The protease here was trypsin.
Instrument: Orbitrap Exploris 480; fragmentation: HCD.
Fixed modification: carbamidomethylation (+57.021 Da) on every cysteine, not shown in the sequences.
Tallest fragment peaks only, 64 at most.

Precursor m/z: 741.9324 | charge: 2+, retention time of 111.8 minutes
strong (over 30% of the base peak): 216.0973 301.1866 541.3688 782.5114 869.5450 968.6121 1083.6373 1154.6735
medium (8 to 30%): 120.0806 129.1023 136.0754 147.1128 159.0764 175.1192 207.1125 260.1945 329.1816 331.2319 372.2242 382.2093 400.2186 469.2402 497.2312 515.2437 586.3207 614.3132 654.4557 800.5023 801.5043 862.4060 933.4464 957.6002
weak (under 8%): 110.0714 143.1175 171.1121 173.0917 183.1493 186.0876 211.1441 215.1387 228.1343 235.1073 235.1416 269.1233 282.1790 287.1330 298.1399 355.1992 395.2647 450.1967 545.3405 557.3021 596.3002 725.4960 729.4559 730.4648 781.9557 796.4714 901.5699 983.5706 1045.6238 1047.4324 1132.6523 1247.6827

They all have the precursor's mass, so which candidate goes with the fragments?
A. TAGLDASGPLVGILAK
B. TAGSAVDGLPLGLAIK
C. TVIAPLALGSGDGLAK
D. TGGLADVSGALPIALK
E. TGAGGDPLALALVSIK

Chosen: D (TGGLADVSGALPIALK).

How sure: firm
Marked peaks: y1 147.1128, y2 260.1945, y3 331.2319, y5 541.3688, y6 654.4557, y7 725.4960, y8 782.5114, y9 869.5450, y10 968.6121, y11 1083.6373, y12 1154.6735, b2 159.0764, b3 216.0973, b4 329.1816, b5 400.2186, b6 515.2437, b7 614.3132, y1-H2O 129.1023, b5-H2O 382.2093, b6-H2O 497.2312, b7-H2O 596.3002, a4 301.1866, a5 372.2242, a7 586.3207, int GL-CO 143.1175, int GL 171.1121, int LP-CO 183.1493, int LP 211.1441, int GGL 228.1343, int ALP 282.1790, int ALPI 395.2647